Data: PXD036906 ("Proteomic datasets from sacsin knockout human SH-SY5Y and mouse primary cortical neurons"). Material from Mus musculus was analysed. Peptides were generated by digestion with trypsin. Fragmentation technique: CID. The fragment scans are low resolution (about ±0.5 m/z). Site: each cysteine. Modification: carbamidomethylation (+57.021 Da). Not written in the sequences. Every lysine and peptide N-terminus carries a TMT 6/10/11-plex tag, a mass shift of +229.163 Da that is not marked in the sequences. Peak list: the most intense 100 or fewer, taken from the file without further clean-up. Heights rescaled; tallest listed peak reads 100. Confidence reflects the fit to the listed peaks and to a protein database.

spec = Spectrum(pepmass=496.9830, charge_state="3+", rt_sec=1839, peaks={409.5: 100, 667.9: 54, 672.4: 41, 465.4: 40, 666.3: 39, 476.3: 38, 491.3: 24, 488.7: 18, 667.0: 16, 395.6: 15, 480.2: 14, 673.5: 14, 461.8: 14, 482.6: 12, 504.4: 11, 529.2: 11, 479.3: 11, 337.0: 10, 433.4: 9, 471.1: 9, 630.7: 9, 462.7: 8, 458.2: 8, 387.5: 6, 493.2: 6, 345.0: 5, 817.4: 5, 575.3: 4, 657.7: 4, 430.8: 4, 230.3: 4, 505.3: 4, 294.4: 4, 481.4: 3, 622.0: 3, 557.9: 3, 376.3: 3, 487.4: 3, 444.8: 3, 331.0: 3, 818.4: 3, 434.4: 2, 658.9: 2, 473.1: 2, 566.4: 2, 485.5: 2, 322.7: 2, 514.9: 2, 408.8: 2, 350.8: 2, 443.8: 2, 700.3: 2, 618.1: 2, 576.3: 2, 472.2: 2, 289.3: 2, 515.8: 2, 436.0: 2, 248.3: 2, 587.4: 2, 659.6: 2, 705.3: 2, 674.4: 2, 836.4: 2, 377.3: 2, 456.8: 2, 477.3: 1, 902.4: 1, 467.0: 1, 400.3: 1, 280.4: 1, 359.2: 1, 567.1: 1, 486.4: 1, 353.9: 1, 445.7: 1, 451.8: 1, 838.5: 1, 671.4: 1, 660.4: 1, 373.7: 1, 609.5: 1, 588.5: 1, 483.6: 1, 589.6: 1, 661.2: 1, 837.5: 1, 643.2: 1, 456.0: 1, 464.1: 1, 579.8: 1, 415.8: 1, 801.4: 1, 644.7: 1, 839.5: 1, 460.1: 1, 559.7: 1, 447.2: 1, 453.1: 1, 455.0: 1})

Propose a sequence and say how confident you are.
1. KTEPAAGK | very strong

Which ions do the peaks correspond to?
y1 at 376.3, y2 at 433.4, y3 at 504.4, y4 at 575.3, y5 at 672.4, y5^2 at 337.0, b1^2 at 294.4, b3 at 817.4, b3^2 at 409.5, b6^2 at 529.2, y3-NH3 at 487.4, precursor-H2O^3 at 491.3, y2 13C at 434.4, y3 13C at 505.3, y4 13C at 576.3, y5 13C at 673.5, b3 13C at 818.4